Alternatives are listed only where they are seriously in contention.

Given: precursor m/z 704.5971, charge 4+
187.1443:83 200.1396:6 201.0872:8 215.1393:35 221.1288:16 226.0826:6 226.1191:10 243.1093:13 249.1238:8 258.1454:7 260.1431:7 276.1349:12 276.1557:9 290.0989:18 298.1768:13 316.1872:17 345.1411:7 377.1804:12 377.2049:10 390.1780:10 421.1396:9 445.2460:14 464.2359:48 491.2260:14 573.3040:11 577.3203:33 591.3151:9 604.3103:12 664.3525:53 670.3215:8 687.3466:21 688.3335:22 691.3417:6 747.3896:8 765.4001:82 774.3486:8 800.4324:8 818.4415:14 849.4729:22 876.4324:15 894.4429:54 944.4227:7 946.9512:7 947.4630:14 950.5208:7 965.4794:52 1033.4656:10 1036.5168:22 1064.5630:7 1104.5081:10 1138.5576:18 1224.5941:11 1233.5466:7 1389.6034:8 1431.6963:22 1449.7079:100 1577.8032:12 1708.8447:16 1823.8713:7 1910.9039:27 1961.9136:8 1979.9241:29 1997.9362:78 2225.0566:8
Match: TLTFQNISSDMKPQSTAAETSISTEK
Assignment confidence: 99%
Lower-ranked matches: none
Mods: none; Source protein: Nucleoporin NUP82 (NUP82, P40368); Protein positions: 444-469; Observed mass: 2814.359 Da
Interpreted peaks: 1449.7079 [y14], 187.1443 [a2], 765.4001 [y7], 1997.9362 [y19], 894.4429 [y8], 664.3525 [y6], 965.4794 [y9], 464.2359 [y4], 215.1393 [b2], 577.3203 [y5], 1979.9241 [y19-H2O], 1910.9039 [y18], 1036.5168 [y10], 1431.6963 [y14-H2O], 688.3335 [b6-NH3], 687.3466 [b6-H2O], 290.0989 [int. SSD], 316.1872 [b3], 1708.8447 [y16], 221.1288 [int. TF-CO], 876.4324 [y8-H2O], 491.2260 [int. TFQN], 445.2460 [b4-H2O], 947.4630 [y9-H2O], 818.4415 [b7], 298.1768 [b3-H2O], 243.1093 [int. QN], 377.1804 [int. TFQ], 276.1349 [int. FQ], 1577.8032 [y15], 1224.5941 [y12], 573.3040 [b5-H2O], 390.1780 [int. FQN], 377.2049 [y3], 226.1191 [int. PQ], 591.3151 [b5], 276.1557 [y2], 421.1396 [int. SSDM], 2225.0566 [y21], 249.1238 [int. TF], 747.3896 [y7-H2O], 201.0872 [int. AE], 800.4324 [b7-H2O], 258.1454 [y2-H2O], 946.9512 [y18-H2O^2], 260.1431 [int. MK], 1823.8713 [y17]

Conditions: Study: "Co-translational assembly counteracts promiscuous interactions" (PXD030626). The sample originates from Saccharomyces cerevisiae. Experimental condition: material: affinity pull-down eluate. The sample was digested using trypsin. Spectra were acquired on Orbitrap Fusion Lumos. Fragment m/z values are singly charged equivalents where a charge could be assigned, and as recorded otherwise.